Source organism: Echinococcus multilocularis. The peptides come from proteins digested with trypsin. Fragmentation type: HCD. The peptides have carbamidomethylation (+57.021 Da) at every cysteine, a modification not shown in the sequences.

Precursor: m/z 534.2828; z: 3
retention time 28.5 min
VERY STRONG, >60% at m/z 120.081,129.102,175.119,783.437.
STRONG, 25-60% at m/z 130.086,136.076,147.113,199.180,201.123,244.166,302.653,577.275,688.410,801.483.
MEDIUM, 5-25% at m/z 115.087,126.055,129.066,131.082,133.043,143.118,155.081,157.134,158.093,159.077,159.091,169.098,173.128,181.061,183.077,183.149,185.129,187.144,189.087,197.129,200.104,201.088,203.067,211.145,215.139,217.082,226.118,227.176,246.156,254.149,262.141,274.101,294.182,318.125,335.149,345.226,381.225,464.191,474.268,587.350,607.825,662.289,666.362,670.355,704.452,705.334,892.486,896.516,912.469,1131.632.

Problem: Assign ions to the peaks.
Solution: 175.12 y1 +R, 335.15 y2 +C, 464.19 y3 +E, 577.28 y4 +L, 705.33 y5 +Q, 201.12 b2 +LS, 783.44 b7, 896.52 b8 +L, 158.09 y1-17, 318.13 y2-17, 173.13 a2, 133.04 C(cam) immonium

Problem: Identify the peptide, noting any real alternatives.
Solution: LSRPLTDLQLECR
Conf.: fairly confident, 90%
Runners-up: -